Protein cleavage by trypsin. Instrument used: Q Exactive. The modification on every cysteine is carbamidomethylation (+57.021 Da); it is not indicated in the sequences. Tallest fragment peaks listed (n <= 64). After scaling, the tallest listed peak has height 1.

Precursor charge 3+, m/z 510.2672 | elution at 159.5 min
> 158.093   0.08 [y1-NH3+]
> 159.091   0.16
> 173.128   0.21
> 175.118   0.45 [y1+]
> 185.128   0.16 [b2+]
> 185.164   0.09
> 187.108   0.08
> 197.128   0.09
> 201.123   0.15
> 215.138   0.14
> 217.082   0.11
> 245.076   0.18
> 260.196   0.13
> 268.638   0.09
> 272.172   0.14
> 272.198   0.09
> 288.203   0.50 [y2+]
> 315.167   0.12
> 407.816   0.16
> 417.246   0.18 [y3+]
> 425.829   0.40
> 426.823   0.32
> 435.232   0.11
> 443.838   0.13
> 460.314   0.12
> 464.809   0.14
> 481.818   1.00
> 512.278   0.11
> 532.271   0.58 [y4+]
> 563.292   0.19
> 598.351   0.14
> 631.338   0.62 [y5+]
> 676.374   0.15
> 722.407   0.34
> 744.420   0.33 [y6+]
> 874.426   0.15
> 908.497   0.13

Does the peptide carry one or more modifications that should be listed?
No, none to report.

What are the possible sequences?
LADGVEAELVDELR, firm, 99%

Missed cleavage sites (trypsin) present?
None present.

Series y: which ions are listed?
y1, y2, y3, y4, y5 and y6.

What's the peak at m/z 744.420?
The peak at m/z 744.420 is assigned to y6+, which represents the last 6 residues (LVDELR), charge 1+.

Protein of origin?
Glutamine--fructose-6-phosphate aminotransferase [isomerizing] (glmS, Q9HT25), residues 428 to 441.